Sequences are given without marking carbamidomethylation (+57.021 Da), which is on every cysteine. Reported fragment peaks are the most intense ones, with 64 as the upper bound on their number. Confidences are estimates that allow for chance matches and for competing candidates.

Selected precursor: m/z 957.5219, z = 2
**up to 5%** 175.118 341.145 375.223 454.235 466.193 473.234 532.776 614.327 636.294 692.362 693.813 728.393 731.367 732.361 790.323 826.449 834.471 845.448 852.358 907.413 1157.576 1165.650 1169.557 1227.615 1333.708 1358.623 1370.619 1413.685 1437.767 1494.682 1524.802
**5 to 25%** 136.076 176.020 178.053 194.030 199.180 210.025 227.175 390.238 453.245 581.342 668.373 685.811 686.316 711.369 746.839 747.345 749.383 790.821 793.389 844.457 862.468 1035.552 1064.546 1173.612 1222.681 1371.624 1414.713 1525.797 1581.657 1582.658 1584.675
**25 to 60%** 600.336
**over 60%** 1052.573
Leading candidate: LIYSSQGIPNLQPQDLK
ID confidence: secure
Other contenders: -
Mods: none
Error: +1.8 ppm
Matched intensity: 58%
Bonds covered: 9 of 16
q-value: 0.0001
Order taken from the database: S5-Q6, P9-L11, P13-Q14, D15-K17
Peaks accounted for: 1052.57 [y9]; 600.34 [y5]; 1222.68 [y11]; 749.38 [b7]; 227.18 [b2]; 136.08 [imm Y]; 199.18 [a2]; 862.47 [b8]; 453.25 [internal-PNLQ]; 390.24 [b3]; 1035.55 [y9-NH3]; 711.37 [y6-NH3]; 1525.80 [y14 13C]; 844.46 [b8-H2O]; 728.39 [y6]; 1524.80 [y14]; 1437.77 [y13]; 732.36 [b7-NH3]; 1333.71 [y12-NH3]; 845.45 [b8-NH3]; 466.19 [internal-YSSQ]; 341.15 [internal-PQD]; 834.47 [a8]; 375.22 [y3]; 1165.65 [y10]; 731.37 [b7-H2O]; 692.36 [b6]

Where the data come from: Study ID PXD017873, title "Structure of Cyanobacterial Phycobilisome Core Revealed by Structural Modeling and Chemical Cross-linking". The sample material stems from Synechocystis sp. PCC 6803 substr. GT-S. Recorded for this sample: treatment: BS3 chemical cross-linking. Proteolysis: trypsin. The data come from Q Exactive HF.